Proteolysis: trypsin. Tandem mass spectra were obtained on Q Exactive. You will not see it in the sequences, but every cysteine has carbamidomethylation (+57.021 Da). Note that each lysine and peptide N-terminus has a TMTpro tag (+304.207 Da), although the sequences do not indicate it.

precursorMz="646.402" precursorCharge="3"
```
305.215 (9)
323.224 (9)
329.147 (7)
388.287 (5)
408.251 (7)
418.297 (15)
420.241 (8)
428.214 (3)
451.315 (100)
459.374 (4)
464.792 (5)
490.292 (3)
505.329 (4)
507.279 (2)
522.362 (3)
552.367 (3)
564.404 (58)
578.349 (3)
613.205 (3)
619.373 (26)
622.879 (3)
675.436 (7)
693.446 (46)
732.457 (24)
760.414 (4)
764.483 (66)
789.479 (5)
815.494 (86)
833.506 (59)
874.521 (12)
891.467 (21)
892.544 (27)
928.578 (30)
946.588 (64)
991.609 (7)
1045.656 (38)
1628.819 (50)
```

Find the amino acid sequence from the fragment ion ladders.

Charge 3+ and m/z 646.402 put the neutral mass of the precursor at 1936.184 Da.

y series, C-terminal residue first, counted from water plus a proton (19.018):
y1 451.315: +432.297 = K(+304.21)
y2 564.404: +113.089 = L/I
y3 693.446: +129.042 = E
y4 764.483: +71.037 = A
y5 892.544: +128.061 = Q
y6 991.609: +99.065 = V
Last y ion to whole peptide (MH+): 945.58 = an unread stretch

b series, N-terminal residue first, counted from a proton (1.007):
b1 418.297: +417.290 = L/I with the terminal +304.21
b2 505.329: +87.032 = S
b3 619.373: +114.044 = N
b4 732.457: +113.084 = L/I
b5 833.506: +101.049 = T
b6 946.588: +113.082 = L/I
b7 1045.656: +99.068 = V

The peptide in the match is ISNLTIVQAEIK, at 1936.185 Da by calculation. The mass differences alone cannot distinguish L from I.

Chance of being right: 99%
Peak labels:
305.22 intact tag
329.15 internal QAE
418.30 b1
428.21 internal VQAE
451.32 y1
505.33 b2
564.40 y2
619.37 b3
675.44 y3-H2O
693.45 y3
732.46 b4
764.48 y4
815.49 b5-H2O
833.51 b5
892.54 y5
928.58 b6-H2O
946.59 b6
991.61 y6
1045.66 b7